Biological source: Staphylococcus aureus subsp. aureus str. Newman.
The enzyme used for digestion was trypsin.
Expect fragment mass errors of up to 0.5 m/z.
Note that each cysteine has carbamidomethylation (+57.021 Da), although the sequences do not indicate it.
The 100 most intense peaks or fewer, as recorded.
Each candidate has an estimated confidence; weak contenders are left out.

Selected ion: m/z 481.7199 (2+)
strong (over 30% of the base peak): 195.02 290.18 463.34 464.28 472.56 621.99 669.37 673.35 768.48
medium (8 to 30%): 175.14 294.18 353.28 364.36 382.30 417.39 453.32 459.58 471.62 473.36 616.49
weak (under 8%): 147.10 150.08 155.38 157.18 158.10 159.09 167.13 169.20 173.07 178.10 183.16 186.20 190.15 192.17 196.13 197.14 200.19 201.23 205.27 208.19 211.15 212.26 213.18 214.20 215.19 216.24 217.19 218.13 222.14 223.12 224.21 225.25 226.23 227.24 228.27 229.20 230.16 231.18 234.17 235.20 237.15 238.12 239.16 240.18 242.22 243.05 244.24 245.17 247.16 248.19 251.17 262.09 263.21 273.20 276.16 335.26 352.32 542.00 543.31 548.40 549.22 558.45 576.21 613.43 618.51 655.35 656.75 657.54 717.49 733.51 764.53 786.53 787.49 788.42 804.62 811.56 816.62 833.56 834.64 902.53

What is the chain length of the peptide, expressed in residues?
The peptide has 8 residues.

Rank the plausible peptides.
GHVYTDDR
Posterior probability: 0.99
Other contenders: -

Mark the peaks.
175.14 → y1
195.02 → b2
273.20 → y2-NH3
276.16 → b3-H2O
290.18 → y2
294.18 → b3
335.26 → y5++
453.32 → y7++
472.56 → p-H2O++
558.45 → b5
655.35 → b6-H2O
669.37 → y5
673.35 → b6
768.48 → y6
788.42 → b7